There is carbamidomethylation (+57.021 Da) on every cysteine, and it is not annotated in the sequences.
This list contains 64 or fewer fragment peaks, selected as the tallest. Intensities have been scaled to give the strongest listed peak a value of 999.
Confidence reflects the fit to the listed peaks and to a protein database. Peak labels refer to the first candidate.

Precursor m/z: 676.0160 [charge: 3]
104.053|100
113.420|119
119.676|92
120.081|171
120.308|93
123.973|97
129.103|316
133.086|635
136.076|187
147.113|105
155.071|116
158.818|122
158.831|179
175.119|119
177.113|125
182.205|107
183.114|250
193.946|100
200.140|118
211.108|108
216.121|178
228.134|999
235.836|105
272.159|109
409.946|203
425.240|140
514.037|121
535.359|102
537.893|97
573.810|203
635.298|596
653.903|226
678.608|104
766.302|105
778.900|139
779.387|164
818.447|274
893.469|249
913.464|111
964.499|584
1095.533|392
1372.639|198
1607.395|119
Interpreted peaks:
- y1 +K, 147.11
- y4 +FKI, 535.36
- y8, 893.47
- y9 +A, 964.50
- y10 +M, 1095.53
- y12 +NY, 1372.64
- y14²⁺ +AI, 778.90
- b2 +LN, 228.13
- y1-H2O, 129.10
- b2-NH3, 211.11
- b8-H2O, 913.46
- a2, 200.14
- imm(M), 104.05
- imm(F), 120.08
- imm(Y), 136.08
ID: LNLEAINYMAADGDFKIK
Confidence: 90%
Theoretical neutral mass: 2025.0241 Da; Error: +1.0 ppm; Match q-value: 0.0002; Protein's organism: Homo sapiens; Order not shown by the fragments: L1-N2, L3-E4, A5-I6, N7-Y8, A11-D14, F15-I17

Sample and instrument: The biological source of the sample is Homo sapiens. The study identifies interaction partners of the ER protein PDZD8 and of Protrudin (ZFYVE27) to characterise an ER–late endosome membrane contact site. Endogenous proteins were immunoprecipitated from crosslinked HCT116 cells with anti-PDZD8 or anti-Protrudin antibodies, or without antibody as control, in three biological replicates each, and analysed by label-free mass spectrometry. Experimental condition: strain: HCT116; material: cells; treatment: DSP crosslinking; extract: immunoprecipitation, on-bead tryptic digest. The protease used was trypsin. Spectrometer: Q Exactive Plus. These are deconvoluted peaks, so an ion of higher charge, the precursor included, can appear at its 1+ m/z.